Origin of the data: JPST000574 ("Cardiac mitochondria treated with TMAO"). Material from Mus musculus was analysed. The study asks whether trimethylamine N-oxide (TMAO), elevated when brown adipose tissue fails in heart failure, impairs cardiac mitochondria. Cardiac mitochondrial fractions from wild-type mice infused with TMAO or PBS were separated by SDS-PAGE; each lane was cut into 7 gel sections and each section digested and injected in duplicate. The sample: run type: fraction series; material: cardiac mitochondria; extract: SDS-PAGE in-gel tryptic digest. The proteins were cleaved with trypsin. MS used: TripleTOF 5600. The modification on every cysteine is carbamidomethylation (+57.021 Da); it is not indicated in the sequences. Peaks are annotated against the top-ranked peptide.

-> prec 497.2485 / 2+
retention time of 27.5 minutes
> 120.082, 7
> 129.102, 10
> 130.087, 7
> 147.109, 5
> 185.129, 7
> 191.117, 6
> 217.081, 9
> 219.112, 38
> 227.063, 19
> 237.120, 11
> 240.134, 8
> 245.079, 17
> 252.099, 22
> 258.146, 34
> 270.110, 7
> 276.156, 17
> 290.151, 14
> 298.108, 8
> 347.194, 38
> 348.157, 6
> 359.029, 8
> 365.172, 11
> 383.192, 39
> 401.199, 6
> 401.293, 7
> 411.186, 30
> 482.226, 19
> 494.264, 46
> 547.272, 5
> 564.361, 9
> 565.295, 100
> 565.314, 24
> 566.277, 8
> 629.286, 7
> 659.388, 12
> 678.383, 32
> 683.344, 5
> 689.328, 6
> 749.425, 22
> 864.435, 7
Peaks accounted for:
276.16	y2 +EK
347.19	y3 +A
494.26	y4 +F
565.30	y5 +A
678.38	y6 +I
749.43	y7 +A
864.44	y8 +D
245.08	b2 +ED
129.10	y1-H2O
130.09	y1-NH3
258.15	y2-H2O
227.06	b2-H2O
298.11	b3-H2O
411.19	b4-H2O
482.23	b5-H2O
629.29	b6-H2O
217.08	a2
185.13	internal AI
191.12	internal AF-CO
219.11	internal AF
290.15	internal AFA
348.16	internal FAE
120.08	imm. F
Sequence: EDAIAFAEK (99%)
PTMs: none
Theoretical neutral mass: 992.4815 Da
Intensity explained: 72%
From protein: NADH dehydrogenase [ubiquinone] iron-sulfur protein 4, mitochondrial (Ndufs4, Q9CXZ1)
Protein positions: 132-140
Taxon: Mus musculus
Precursor neutral mass: 992.482 Da